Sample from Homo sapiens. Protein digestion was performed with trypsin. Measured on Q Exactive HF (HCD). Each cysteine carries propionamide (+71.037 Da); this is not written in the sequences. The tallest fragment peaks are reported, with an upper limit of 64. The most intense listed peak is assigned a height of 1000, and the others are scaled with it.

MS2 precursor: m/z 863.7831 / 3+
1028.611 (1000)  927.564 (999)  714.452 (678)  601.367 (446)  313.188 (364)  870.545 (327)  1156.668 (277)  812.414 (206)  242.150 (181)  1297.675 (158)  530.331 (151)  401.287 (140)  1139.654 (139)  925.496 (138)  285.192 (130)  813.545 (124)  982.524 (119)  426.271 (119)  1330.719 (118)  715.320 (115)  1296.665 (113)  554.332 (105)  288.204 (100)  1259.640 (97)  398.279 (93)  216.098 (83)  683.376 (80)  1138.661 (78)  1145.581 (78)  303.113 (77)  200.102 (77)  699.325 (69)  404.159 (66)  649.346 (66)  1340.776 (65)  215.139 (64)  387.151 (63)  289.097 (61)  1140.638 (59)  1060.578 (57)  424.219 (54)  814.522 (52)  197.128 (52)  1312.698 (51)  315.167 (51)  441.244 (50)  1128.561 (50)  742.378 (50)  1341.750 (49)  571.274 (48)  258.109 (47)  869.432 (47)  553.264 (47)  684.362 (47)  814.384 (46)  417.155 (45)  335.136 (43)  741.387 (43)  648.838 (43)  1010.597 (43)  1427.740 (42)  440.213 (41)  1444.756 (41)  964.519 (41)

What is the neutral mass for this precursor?
2588.327 Da, which is the difference m/z − 1.00728 multiplied by 3.

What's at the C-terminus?
The residue is arginine (R).

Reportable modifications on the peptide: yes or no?
Modifications to report: none.

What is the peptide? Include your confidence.
IGAAIQEELGYNCQTGGVIAEILR
Conf.: 99%

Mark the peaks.
internal-GAA 200.102, internal-TGG 216.098, b3 242.150, internal-QE 258.109, a4 285.192, y2 288.204, internal-NC 289.097, internal-CQ 303.113, b4 313.188, internal-TGGV 315.167, internal-GYN 335.136, internal-QEE 387.151, a5 398.279, y3 401.287, internal-CQT 404.159, internal-NCQ 417.155, b5 426.271, y4 530.331, b6 554.332, y5 601.367, b7 683.376, y6 714.452, b8 812.414, y8 870.545, b9 925.496, y9 927.564, b10-H2O 964.519, b10 982.524, y10-H2O 1010.597, y10 1028.611, b11-NH3 1128.561, y11-H2O 1138.661, y11-NH3 1139.654, b11 1145.581, y11 1156.668, b12 1259.640, y12-H2O 1312.698, y12 1330.719, y13-NH3 1427.740, y13 1444.756

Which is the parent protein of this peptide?
Nucleolar protein 56 (NOP56, O00567), residues 100 to 123.

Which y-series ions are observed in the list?
y2, y3, y4, y5, y6, y8, y9, y10, y11, y12 and y13.